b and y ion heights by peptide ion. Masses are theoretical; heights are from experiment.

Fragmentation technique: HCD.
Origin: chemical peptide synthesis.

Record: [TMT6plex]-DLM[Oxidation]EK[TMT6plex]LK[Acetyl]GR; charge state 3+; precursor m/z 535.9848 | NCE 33
175.119  3 [y1]
345.197  3 [b1]
436.798  3 [y5++]
501.319  2 [y6++]
515.330  100 [y4]
546.312  3 [b5++]
602.854  2 [b6++]
631.379  2 [y8++]
687.907  2 [b7++]
716.418  2 [b8++]

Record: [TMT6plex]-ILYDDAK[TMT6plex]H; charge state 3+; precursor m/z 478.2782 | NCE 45
156.077  100 [y1]
257.171  7 [y2++]
292.690  4 [y3++]
343.254  64 [b1]
350.203  2 [y4++]
407.716  1 [y5++]
456.338  46 [b2]
489.248  1 [y6++]
513.335  11 [y2]
584.372  3 [y3]
619.402  8 [b3]
639.379  1 [b7++]
699.399  1 [y4]
734.429  13 [b4]
814.426  2 [y5]
849.456  15 [b5]
920.493  2 [b6]

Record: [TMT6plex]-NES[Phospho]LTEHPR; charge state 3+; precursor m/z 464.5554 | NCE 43
175.119  64 [y1]
205.119  14 [y3++]
272.172  100 [y2]
344.213  50 [b1]
409.231  44 [y3]
473.256  33 [b2]
538.273  25 [y4]
639.321  25 [y5]

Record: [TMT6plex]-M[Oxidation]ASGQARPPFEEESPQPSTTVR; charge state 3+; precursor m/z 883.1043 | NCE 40
175.119  100 [y1]
274.187  15 [y2]
375.235  9 [y3]
377.206  11 [b1]
476.283  9 [y4]
535.275  6 [b3]
563.315  4 [y5]
571.303  9 [b9++]
592.296  3 [b4]
660.367  53 [y6]
709.358  8 [b11++]
720.355  7 [b5]
773.880  3 [b12++]
791.392  6 [b6]
802.384  5 [y14++]
850.910  48 [y15++]
881.917  7 [b14++]
885.479  60 [y8]
928.961  6 [y16++]
930.443  13 [b15++]
964.479  6 [y17++]
972.511  60 [y9]
994.473  5 [b16++]
1057.019  33 [y19++]
1100.535  25 [y20++]
1101.553  35 [y10]
1136.054  59 [y21++]
1137.039  15 [b19++]
1230.596  29 [y11]
1359.639  16 [y12]
1506.707  11 [y13]
1603.760  16 [y14]
1700.813  37 [y15]

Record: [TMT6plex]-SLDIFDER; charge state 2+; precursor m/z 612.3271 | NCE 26
175.119  11 [y1]
304.162  100 [y2]
317.202  2 [b1]
430.286  2 [b2]
545.313  23 [b3]
658.397  5 [b4]
679.341  15 [y5]
794.368  1 [y6]
805.466  4 [b5]
907.452  2 [y7]
920.493  81 [b6]
1049.535  7 [b7]